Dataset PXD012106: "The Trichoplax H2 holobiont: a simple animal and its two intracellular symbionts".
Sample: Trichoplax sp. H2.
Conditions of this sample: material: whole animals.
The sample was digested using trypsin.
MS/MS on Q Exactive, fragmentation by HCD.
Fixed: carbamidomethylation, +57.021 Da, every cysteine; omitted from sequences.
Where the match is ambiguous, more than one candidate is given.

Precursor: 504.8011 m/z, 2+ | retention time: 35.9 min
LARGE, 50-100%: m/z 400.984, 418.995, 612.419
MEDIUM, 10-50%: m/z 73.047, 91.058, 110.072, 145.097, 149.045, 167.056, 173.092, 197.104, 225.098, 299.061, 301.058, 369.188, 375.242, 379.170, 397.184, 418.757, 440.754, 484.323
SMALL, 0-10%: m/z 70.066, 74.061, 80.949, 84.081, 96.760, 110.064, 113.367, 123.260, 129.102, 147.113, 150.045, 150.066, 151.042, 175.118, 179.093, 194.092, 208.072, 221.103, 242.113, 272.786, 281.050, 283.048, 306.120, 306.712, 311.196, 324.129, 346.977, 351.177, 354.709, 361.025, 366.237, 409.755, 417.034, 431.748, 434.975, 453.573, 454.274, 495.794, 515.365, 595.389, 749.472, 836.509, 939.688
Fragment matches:
- 70.066: imm. P
- 74.061: a1
- 84.081: imm. K-17
- 110.072: imm. H
- 129.102: y1-18
- 145.097: a2
- 147.113: y1
- 173.092: b2
- 242.113: b3-18
- 306.712: y5^2
- 369.188: a4
- 375.242: y6^2
- 379.170: b4-18
- 397.184: b4
- 409.755: y7-18^2
- 418.757: y7^2
- 431.748: b8^2
- 454.274: y8^2
- 495.794: p-18^2
- 515.365: y4
- 595.389: y5-17
- 612.419: y5
- 749.472: y6
- 836.509: y7
ID: TASHPVLRK
Confidence: confident
Precursor mass error: +0.0 ppm; Source protein: Sorting nexin-2 (TRIADDRAFT_22154, B3RSC5); Residues: 104-112; Order taken from the database: V6-R8